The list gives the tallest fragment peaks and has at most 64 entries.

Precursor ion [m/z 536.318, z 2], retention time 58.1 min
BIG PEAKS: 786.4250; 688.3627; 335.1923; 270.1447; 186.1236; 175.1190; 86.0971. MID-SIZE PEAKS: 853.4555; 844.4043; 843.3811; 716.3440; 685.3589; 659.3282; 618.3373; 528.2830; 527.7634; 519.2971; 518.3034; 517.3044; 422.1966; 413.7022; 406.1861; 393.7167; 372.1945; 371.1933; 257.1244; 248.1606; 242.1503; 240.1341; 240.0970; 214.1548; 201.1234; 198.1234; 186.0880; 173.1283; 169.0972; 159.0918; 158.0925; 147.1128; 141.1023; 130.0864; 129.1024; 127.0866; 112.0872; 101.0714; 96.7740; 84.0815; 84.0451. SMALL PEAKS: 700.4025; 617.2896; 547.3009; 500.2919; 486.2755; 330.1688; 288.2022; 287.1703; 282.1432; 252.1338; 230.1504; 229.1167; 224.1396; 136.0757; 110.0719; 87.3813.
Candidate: (+57.02)-RVIEQTLR
Posterior probability: 0.20
Other candidates: RVIE(+57.02)QTLR, 0.15; QGRELTVIR, 0.10
Neutral mass: 1070.621 Da
Ion assignments, assuming the first: 84.0451 Imm-E-H2O | 86.0971 Imm-L/I | 101.0714 Imm-Q | 112.0872 Imm-R-NH3 | 158.0925 y1-NH3 | 175.1190 y1 | 288.2022 y2 | 500.2919 y4-NH3 | 517.3044 y4

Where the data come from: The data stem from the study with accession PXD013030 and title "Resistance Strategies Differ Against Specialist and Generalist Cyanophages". Recorded for this sample: organism: Synechococcus; treatment: cyanophage infection. Digestion protease: trypsin. The instrument was Q Exactive, and the fragmentation method was HCD.